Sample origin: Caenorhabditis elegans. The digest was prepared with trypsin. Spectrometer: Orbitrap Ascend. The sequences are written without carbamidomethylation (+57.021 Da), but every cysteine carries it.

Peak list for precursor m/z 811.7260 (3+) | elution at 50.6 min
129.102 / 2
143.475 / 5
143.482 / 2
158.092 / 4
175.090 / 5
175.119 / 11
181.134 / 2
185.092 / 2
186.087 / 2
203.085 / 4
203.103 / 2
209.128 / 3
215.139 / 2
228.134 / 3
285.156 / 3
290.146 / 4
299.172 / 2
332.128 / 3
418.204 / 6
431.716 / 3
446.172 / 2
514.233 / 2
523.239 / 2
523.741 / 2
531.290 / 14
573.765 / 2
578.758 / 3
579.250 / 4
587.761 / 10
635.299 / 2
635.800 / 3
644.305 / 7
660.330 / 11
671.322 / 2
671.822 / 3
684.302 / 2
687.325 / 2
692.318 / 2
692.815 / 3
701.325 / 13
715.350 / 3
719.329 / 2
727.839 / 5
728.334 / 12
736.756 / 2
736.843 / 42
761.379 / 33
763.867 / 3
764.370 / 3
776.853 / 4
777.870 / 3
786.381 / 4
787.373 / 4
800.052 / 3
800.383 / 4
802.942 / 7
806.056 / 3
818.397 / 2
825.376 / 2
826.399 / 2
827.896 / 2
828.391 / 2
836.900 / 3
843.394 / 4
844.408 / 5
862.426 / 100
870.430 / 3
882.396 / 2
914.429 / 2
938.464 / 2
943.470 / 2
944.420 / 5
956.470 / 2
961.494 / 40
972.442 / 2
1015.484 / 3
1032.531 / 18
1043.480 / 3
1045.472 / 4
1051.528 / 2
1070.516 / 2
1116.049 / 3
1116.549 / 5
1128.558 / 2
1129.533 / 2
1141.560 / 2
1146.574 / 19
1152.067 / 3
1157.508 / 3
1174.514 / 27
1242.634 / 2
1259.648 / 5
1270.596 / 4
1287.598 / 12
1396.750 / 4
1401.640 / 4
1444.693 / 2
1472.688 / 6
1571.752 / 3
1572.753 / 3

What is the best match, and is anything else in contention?
MAENIRDNTELNAVTTELQDR - high

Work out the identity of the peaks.
158.09: y1-NH3; 175.09: a2; 175.12: y1; 185.09: internal-TT-H2O; 186.09: internal-NA; 203.09: b2; 203.10: internal-TT; 228.13: internal-NI; 285.16: internal-NAV; 290.15: y2; 299.17: internal-LNA; 332.13: b3; 418.20: y3; 431.72: y7 2+; 446.17: b4; 514.23: b9-H2O 2+; 523.24: b9 2+; 523.74: b9 2+ isotope; 531.29: y4; 578.76: b10-H2O 2+; 579.25: b10-NH3 2+; 587.76: b10 2+; 635.30: b11-H2O 2+; 644.31: b11 2+; 660.33: y5; 692.32: b12-H2O 2+; 692.82: b12-NH3 2+; 701.33: b12 2+; 715.35: b6; 727.84: b13-H2O 2+; 728.33: b13-NH3 2+; 736.84: b13 2+; 761.38: y6; 777.87: b14-NH3 2+; 786.38: b14 2+; 806.06: prec-NH3 3+; 827.90: b15-H2O 2+; 828.39: b15-NH3 2+; 836.90: b15 2+; 844.41: y7-H2O; 862.43: y7; 944.42: b8; 961.49: y8; 1032.53: y9; 1045.47: b9; 1051.53: y18 2+; 1116.05: y19 2+; 1116.55: y19 2+ isotope; 1128.56: y10-H2O; 1146.57: y10; 1174.51: b10; 1242.63: y11-NH3; 1259.65: y11; 1287.60: b11; 1401.64: b12; 1472.69: b13; 1571.75: b14; 1572.75: b14 isotope

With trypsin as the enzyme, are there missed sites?
missed=1; after R6.

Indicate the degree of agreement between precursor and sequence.
The error is -1.6 ppm, given a calculated m/z of 811.7273.

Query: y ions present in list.
y1, y2, y3, y4, y5, y6, y7, y8, y9, y10, y11, y18 and y19.